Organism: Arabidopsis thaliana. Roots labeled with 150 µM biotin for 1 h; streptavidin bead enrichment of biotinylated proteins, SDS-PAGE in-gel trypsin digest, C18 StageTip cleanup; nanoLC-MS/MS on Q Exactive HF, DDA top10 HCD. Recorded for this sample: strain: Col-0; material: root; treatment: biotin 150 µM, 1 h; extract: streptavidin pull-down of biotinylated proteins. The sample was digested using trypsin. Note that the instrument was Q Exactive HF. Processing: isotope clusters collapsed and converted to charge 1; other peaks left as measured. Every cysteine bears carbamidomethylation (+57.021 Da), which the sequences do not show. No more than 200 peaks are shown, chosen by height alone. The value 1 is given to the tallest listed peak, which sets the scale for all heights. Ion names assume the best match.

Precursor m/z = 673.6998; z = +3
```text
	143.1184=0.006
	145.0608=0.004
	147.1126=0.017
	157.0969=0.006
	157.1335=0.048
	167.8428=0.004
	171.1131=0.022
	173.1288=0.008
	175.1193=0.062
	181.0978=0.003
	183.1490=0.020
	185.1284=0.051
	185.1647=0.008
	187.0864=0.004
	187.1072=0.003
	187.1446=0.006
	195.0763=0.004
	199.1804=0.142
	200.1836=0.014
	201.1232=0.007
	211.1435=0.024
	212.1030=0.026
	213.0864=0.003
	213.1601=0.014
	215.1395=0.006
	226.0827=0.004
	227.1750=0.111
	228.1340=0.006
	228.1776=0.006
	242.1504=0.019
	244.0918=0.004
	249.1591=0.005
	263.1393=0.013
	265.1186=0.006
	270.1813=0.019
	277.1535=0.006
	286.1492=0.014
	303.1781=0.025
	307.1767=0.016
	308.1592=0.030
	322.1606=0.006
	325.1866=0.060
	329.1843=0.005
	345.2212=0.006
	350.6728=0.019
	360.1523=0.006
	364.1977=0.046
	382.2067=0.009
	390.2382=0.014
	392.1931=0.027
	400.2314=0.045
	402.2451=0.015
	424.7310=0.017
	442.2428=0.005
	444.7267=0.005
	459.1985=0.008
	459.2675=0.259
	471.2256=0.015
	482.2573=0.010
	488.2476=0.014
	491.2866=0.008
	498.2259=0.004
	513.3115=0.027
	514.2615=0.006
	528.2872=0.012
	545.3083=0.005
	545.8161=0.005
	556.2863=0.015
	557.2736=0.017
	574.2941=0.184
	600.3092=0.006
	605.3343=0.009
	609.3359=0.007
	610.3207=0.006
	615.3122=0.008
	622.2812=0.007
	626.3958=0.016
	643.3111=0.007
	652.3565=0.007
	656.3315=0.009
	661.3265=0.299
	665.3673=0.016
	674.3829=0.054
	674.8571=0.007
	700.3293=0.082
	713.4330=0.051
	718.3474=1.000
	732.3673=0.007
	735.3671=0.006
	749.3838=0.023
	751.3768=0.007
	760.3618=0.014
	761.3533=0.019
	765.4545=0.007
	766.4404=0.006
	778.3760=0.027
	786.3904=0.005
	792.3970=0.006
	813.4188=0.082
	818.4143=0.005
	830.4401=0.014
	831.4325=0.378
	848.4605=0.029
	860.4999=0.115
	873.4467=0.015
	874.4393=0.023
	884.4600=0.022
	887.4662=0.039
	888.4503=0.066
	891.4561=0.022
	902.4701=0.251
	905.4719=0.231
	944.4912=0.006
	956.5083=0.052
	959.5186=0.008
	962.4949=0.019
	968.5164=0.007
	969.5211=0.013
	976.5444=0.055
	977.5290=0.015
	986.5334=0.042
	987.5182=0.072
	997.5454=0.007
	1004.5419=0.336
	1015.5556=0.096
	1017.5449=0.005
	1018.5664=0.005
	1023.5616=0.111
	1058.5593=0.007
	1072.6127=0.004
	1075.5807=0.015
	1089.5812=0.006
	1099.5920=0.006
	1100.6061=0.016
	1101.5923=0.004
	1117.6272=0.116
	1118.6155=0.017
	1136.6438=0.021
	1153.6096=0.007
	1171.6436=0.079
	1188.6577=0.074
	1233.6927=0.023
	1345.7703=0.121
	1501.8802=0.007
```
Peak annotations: y(1)+ +R (175.1193), y(2)+ +Q (303.1781), y(3)+ +V (402.2451), y(4)+ +G (459.2675), y(5)+ +N[Deamidated] (574.2941), y(6)+ +S (661.3265), y(7)+ +G (718.3474), y(8)+ +L (831.4325), y(9)+ +A (902.4701), y(10)+ +L (1015.5556), y(12)+ +GV (1171.6436), b(2)+ +LL (227.1750), b(3)+ +Y (390.2382), b(4)+ +T (491.2866), b(5)+ +N (605.3343), b(7)+ +SG (749.3838), b(9)+ +VG (905.4719), b(10)+ +V (1004.5419), b(11)+ +L (1117.6272), b(12)+ +A (1188.6577), y(2)-NH3+ (286.1492), y(4)-NH3+ (442.2428), y(5)-NH3+ (557.2736), y(6)-H2O+ (643.3111), y(6)-H2O++ (322.1606), y(7)-H2O++ (350.6728), y(8)-H2O+ (813.4188), y(9)-H2O+ (884.4600), y(10)-H2O+ (997.5454), y(19)-H2O++ (944.4912), b(8)-H2O+ (830.4401), b(9)-H2O+ (887.4662), b(9)-NH3+ (888.4503), b(10)-H2O+ (986.5334), b(10)-NH3+ (987.5182), b(11)-NH3+ (1100.6061), a(2)+ (199.1804), a(10)+ (976.5444), internal LG-CO (143.1184), internal SG (145.0608), internal GV (157.0969), internal LA-CO (157.1335), internal LG (171.1131), internal LA (185.1284), internal VL-CO (185.1647), internal VL (213.1601), internal VQ (228.1340), internal ALG (242.1504), internal LY-CO (249.1591), internal YT (265.1186), internal GVL (270.1813), internal LY (277.1535), internal ALGS (329.1843), internal TNSG (360.1523), a(2)+ isotope (200.1836), b(2)+ isotope (228.1776)
Peptide call: LLYTNSGVGVLALGSN[Deamidated]GVQR 0.99
Mods: deamidation on N16
Theoretical neutral mass: 2018.0797 Da
Matched intensity: 74%
Bonds covered: 17 of 19
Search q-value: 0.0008
Precursor neutral mass: 2018.078 Da
Stretches of unproven order: S6-G7